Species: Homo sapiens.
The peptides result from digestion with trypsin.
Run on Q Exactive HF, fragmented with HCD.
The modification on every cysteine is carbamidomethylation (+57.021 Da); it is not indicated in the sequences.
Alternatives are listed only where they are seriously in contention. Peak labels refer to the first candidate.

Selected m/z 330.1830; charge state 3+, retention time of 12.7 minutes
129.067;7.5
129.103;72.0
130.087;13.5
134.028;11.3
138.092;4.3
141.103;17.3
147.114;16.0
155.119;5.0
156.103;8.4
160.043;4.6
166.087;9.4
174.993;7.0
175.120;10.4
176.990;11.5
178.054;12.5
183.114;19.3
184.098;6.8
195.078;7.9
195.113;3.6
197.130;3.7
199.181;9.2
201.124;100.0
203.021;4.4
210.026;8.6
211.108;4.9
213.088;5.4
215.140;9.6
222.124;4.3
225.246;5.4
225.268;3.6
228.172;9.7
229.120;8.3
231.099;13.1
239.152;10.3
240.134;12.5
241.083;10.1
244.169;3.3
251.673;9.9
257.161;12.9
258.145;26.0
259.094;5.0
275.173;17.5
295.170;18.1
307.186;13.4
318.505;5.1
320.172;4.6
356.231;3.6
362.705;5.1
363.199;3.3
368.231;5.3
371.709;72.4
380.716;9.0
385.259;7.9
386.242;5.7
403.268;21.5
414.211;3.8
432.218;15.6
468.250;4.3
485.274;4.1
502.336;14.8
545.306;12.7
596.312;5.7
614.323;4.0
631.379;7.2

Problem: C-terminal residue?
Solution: Lysine, written K.

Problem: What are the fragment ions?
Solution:
* 201.124 = a2
* 371.709 = y6-H2O 2+
* 129.103 = y1-H2O
* 258.145 = y2-NH3
* 403.268 = y3
* 275.173 = y2
* 147.114 = y1
* 502.336 = y4
* 130.087 = y1-NH3
* 307.186 = y5-H2O 2+
* 231.099 = int(EE-CO)
* 257.161 = y2-H2O
* 241.083 = int(EE-H2O)
* 251.673 = y4 2+
* 228.172 = int(VK)
* 380.716 = y6 2+
* 229.120 = b2
* 385.259 = y3-H2O
* 631.379 = y5
* 386.242 = y3-NH3
* 259.094 = int(EE)
* 211.108 = b2-H2O
* 138.092 = y2 2+
* 485.274 = int(EVKQ)
* 356.231 = int(VKQ)

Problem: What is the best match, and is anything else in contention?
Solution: DLEEVKQK
Reliability: secure, 99%
Other contenders: none close